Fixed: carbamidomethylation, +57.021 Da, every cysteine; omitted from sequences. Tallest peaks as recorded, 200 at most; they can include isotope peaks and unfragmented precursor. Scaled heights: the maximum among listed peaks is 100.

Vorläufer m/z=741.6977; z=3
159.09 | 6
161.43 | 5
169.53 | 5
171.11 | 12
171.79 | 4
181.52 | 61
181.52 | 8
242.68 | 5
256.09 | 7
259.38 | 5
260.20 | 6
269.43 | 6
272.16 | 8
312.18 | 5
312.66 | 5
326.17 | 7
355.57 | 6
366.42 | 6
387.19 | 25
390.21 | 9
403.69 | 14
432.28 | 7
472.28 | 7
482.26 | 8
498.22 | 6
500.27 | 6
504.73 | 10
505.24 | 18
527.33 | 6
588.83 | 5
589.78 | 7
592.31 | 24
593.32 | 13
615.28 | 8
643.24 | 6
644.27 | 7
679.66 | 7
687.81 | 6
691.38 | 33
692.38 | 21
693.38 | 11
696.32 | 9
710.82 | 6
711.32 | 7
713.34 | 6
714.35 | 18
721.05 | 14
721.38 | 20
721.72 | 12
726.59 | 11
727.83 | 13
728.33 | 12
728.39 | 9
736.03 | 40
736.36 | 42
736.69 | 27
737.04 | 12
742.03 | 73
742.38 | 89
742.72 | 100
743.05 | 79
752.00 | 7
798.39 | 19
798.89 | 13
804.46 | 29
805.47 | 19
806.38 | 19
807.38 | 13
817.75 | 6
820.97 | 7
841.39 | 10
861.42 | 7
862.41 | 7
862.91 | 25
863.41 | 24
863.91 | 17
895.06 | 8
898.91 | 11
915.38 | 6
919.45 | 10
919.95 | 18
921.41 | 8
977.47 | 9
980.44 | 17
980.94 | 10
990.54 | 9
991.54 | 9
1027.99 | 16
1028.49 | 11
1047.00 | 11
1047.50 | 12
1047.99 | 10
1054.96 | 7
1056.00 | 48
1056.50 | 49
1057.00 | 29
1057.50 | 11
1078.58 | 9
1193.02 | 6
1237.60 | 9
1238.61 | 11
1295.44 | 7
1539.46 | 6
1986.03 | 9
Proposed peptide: IGTDIEDNKCSWLVCTALK (confidence 0.99)
PTMs: only the fixed ones
Chemical formula: C95H155N25O32S2
Calculated monoisotopic mass: 2222.0711 Da
Precursor mass error: +0.1 ppm
Explained intensity: 23%
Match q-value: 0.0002
Source protein: Uncharacterized protein (CHLRE_03g207700v5, A8IX41)
Measured neutral mass: 2222.071 Da
Order not shown by the fragments: I1-G2, E6-K9, C10-S11, T16-A17, L18-K19
Labelled peaks: 159.09 [imm. W], 171.11 [b2], 260.20 [y2], 272.16 [b3], 387.19 [b4], 432.28 [y4], 472.28 [a5], 482.26 [b5-H2O], 500.27 [b5], 592.31 [y5], 593.32 [y5 isotope], 691.38 [y6], 692.38 [y6 isotope], 693.38 [y6 2nd isotope], 736.03 [prec-NH3^3], 736.36 [prec-NH3^3 isotope], 736.69 [prec-NH3^3 2nd isotope], 804.46 [y7], 805.47 [y7 isotope], 990.54 [y8], 991.54 [y8 isotope], 1237.60 [y10], 1238.61 [y10 isotope]

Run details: The sample derives from Chlamydomonas reinhardtii. Deciliated cilia cross-linked in situ with 1 mM DSSO, acetone precipitated, reduced, alkylated, digested with trypsin/LysC, C18 desalted, fractionated by Superdex 30 size exclusion chromatography; Orbitrap Eclipse LC-MS with FAIMS at several compensation voltages. Sample conditions: strain: CC-4422 (dhc1b-3, mt+); genotype: dhc1b-3 temperature-sensitive dynein-2 heavy chain mutant; material: cilia; treatment: 34 °C for 10 hours, in situ DSSO cross-linking; medium: Tris-acetate-phosphate (TAP); extract: DSSO cross-linked peptides, size exclusion chromatography fraction; fraction: SEC C4. Enzyme used for proteolysis: trypsin. The data come from Orbitrap Eclipse.